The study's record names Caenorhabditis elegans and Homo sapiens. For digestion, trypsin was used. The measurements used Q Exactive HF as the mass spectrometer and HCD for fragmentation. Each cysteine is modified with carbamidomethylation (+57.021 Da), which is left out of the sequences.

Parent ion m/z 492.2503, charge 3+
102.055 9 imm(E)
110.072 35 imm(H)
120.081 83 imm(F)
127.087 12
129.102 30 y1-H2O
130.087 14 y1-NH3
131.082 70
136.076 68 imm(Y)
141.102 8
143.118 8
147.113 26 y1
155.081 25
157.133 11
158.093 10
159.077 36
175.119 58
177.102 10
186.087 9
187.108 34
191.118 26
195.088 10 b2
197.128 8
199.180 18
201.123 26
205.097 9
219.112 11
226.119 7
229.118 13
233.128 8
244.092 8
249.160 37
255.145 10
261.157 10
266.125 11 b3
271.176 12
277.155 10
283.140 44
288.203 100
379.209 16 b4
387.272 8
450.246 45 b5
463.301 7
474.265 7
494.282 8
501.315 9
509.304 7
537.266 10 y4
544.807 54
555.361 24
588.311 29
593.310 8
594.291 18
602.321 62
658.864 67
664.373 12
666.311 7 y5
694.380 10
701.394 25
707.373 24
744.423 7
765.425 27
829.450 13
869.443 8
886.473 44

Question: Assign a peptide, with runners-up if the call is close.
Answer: HGALAPYVENFEK
Certainty: 0.99

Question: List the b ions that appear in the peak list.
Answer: b2, b3, b4 and b5.

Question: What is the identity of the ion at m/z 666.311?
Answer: The ion y5 gives the peak at m/z 666.311; it corresponds to the last 5 residues (ENFEK), charge 1+.